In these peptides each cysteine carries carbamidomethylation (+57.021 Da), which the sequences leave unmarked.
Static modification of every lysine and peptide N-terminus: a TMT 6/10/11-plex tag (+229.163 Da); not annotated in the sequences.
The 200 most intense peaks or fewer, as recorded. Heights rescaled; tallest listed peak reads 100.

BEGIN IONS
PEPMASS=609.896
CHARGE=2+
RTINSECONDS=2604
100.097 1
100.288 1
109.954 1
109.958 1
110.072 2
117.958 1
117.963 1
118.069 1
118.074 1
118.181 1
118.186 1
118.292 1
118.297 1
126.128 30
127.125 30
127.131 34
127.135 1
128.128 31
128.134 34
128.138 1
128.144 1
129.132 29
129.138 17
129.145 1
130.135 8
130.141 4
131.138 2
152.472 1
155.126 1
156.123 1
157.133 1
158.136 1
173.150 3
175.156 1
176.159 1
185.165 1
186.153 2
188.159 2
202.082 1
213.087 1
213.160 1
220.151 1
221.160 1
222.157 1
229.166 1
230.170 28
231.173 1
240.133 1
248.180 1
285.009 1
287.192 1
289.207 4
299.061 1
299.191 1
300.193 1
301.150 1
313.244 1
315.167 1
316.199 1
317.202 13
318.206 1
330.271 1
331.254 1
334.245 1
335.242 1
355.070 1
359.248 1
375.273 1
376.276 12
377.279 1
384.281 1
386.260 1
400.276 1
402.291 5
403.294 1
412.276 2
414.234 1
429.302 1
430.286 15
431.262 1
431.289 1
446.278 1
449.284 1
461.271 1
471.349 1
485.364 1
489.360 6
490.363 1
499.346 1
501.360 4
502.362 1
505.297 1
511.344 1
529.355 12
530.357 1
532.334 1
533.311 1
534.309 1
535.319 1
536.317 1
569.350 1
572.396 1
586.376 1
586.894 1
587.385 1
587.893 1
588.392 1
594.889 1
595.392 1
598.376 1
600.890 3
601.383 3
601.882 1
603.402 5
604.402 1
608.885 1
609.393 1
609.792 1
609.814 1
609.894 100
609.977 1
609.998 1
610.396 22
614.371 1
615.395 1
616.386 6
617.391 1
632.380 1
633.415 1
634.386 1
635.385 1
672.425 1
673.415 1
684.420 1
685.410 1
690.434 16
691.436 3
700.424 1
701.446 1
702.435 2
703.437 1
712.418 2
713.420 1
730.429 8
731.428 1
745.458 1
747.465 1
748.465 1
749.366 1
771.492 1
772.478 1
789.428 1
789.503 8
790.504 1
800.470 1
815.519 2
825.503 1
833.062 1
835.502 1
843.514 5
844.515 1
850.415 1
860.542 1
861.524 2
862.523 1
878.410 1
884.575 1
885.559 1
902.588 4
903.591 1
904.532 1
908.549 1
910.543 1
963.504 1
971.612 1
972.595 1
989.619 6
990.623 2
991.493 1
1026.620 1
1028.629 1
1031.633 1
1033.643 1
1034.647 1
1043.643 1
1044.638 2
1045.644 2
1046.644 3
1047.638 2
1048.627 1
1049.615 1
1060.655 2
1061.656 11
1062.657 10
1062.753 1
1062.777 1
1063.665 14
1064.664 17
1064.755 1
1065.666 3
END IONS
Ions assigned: 376.28 is y1 +K | 489.36 is y2 +L | 603.40 is y3 +N | 690.43 is y4 +S | 789.50 is y5 +V | 902.59 is y6 +L | 317.20 is b1 +S | 430.29 is b2 +L | 529.36 is b3 +V | 616.39 is b4 +S | 730.43 is b5 +N | 843.51 is b6 +L | 359.25 is y1-NH3 | 471.35 is y2-H2O | 586.38 is y3-NH3 | 672.43 is y4-H2O | 771.49 is y5-H2O | 772.48 is y5-NH3 | 884.58 is y6-H2O | 885.56 is y6-NH3 | 412.28 is b2-H2O | 511.34 is b3-H2O | 598.38 is b4-H2O | 712.42 is b5-H2O | 825.50 is b6-H2O | 289.21 is a1 | 402.29 is a2 | 501.36 is a3 | 588.39 is a4 | 702.44 is a5 | 815.52 is a6 | 600.89 is precursor-H2O++ | 601.38 is precursor-NH3++ | 609.89 is precursor++ | 185.17 is LV-CO internal | 202.08 is SN internal | 213.16 is LV internal | 300.19 is LVS internal | 301.15 is VSN internal | 315.17 is SNL internal | 414.23 is LVSN internal | 230.17 is tag ion | 126.13 is reporter ion | 127.13 is reporter ion | 127.13 is reporter ion | 127.14 is reporter ion | 128.13 is reporter ion | 128.13 is reporter ion | 128.14 is reporter ion | 129.13 is reporter ion | 129.14 is reporter ion | 129.15 is reporter ion | 130.14 is reporter ion | 130.14 is reporter ion | 131.14 is reporter ion | 231.17 is tag ion isotope | 318.21 is b1 isotope | 377.28 is y1 isotope | 403.29 is a2 isotope | 431.29 is b2 isotope | 490.36 is y2 isotope | 502.36 is a3 isotope | 530.36 is b3 isotope | 601.88 is precursor-NH3++ isotope | 604.40 is y3 isotope | 610.40 is precursor++ isotope | 617.39 is b4 isotope | 691.44 is y4 isotope | 703.44 is a5 isotope | 713.42 is b5-H2O isotope | 731.43 is b5 isotope | 790.50 is y5 isotope | 844.52 is b6 isotope | 903.59 is y6 isotope
Possible peptides:
* SLVSNLK - 0.99
PTMs: only the fixed ones
Elemental formula: C49[13C]8H101N11[15N]2O15
Intensity explained: 81%
Bond coverage: 6 of 6
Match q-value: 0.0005
Organism: Rattus norvegicus

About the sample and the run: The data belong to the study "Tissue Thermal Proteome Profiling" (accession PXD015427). This sample is of Rattus norvegicus origin. For digestion, trypsin was used. Run on Q Exactive, fragmented with HCD.